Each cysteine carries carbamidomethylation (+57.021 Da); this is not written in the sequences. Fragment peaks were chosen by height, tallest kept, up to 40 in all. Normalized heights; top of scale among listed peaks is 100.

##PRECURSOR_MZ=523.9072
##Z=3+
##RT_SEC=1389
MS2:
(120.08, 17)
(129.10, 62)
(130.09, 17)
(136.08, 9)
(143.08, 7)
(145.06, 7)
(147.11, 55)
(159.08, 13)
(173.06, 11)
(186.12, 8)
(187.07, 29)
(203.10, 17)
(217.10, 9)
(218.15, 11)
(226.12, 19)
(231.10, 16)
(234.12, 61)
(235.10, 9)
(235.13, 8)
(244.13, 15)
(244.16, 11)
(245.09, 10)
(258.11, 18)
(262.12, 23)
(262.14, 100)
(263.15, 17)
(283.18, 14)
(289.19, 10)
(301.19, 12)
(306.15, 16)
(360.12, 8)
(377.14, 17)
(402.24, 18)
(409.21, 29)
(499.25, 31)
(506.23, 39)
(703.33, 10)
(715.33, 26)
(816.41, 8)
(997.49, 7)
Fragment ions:
y1+ +K 147.11
y2+ +P 244.16
y3+ +G 301.19
y7+ 715.33
y10+ +PGK 997.49
y10++ 499.25
b2+ +DG 173.06
y1-H2O+ 129.10
y1-NH3+ 130.09
y3-H2O+ 283.18
a2+ 145.06
a3+ 244.13
Top hit: DGVDGEPGKP[Oxidation]GEDGPK, 0.35; or something unlisted, 0.65

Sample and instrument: The study's record names Caenorhabditis elegans and Homo sapiens. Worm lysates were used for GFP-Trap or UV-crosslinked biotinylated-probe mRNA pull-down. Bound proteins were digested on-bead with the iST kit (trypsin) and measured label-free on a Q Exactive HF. The digestion used trypsin. MS instrument: Q Exactive HF | fragmentation: HCD.